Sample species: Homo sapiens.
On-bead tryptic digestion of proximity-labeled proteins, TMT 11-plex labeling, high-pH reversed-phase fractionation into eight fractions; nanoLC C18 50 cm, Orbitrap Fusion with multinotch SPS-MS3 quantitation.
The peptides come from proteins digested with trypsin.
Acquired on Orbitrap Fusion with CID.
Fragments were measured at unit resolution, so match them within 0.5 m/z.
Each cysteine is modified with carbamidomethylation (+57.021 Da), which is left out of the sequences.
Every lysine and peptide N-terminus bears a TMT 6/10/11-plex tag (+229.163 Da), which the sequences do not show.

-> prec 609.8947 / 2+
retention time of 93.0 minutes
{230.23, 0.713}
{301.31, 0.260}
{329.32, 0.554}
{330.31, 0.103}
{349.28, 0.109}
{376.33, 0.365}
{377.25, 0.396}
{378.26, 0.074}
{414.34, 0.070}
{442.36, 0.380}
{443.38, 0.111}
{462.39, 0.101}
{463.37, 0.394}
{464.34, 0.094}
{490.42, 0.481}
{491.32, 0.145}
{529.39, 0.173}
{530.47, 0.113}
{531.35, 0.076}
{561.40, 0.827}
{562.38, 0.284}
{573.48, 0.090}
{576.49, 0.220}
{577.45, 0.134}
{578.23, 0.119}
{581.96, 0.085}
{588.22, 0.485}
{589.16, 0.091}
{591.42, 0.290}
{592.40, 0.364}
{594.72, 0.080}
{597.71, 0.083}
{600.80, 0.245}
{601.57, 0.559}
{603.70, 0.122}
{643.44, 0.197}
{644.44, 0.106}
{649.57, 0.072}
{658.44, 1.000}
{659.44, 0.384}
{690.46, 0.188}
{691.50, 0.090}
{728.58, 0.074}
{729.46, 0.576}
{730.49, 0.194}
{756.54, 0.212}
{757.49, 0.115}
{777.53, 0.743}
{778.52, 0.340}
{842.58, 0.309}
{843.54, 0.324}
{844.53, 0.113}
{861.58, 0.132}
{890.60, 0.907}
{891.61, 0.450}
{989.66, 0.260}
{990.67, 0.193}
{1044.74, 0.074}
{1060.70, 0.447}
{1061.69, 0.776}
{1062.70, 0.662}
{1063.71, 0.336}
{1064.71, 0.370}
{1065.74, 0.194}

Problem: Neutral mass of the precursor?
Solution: It comes to 1217.775 Da, via (m/z − 1.00728) × 2.

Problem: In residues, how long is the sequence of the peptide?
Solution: Its length is 7 residues.

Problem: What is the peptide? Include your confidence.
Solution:
* VISNLSK: 0.99

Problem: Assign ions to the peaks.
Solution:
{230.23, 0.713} unassigned
{301.31, 0.260} a1
{329.32, 0.554} b1
{330.31, 0.103} unassigned
{349.28, 0.109} unassigned
{376.33, 0.365} y1
{377.25, 0.396} unassigned
{378.26, 0.074} unassigned
{414.34, 0.070} a2
{442.36, 0.380} b2
{443.38, 0.111} b2 isotope
{462.39, 0.101} unassigned
{463.37, 0.394} y2
{464.34, 0.094} y2 isotope
{490.42, 0.481} unassigned
{491.32, 0.145} unassigned
{529.39, 0.173} b3
{530.47, 0.113} unassigned
{531.35, 0.076} unassigned
{561.40, 0.827} unassigned
{562.38, 0.284} unassigned
{573.48, 0.090} unassigned
{576.49, 0.220} y3
{577.45, 0.134} unassigned
{578.23, 0.119} unassigned
{581.96, 0.085} unassigned
{588.22, 0.485} unassigned
{589.16, 0.091} unassigned
{591.42, 0.290} unassigned
{592.40, 0.364} unassigned
{594.72, 0.080} unassigned
{597.71, 0.083} unassigned
{600.80, 0.245} p-18^2
{601.57, 0.559} unassigned
{603.70, 0.122} unassigned
{643.44, 0.197} b4
{644.44, 0.106} b4 isotope
{649.57, 0.072} unassigned
{658.44, 1.000} unassigned
{659.44, 0.384} unassigned
{690.46, 0.188} y4
{691.50, 0.090} y4 isotope
{728.58, 0.074} a5
{729.46, 0.576} unassigned
{730.49, 0.194} unassigned
{756.54, 0.212} b5
{757.49, 0.115} b5 isotope
{777.53, 0.743} y5
{778.52, 0.340} y5 isotope
{842.58, 0.309} unassigned
{843.54, 0.324} b6
{844.53, 0.113} b6 isotope
{861.58, 0.132} unassigned
{890.60, 0.907} y6
{891.61, 0.450} y6 isotope
{989.66, 0.260} unassigned
{990.67, 0.193} unassigned
{1044.74, 0.074} unassigned
{1060.70, 0.447} unassigned
{1061.69, 0.776} unassigned
{1062.70, 0.662} unassigned
{1063.71, 0.336} unassigned
{1064.71, 0.370} unassigned
{1065.74, 0.194} unassigned

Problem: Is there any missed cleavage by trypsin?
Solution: It has none.

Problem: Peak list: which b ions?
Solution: b1, b2, b3, b4, b5 and b6.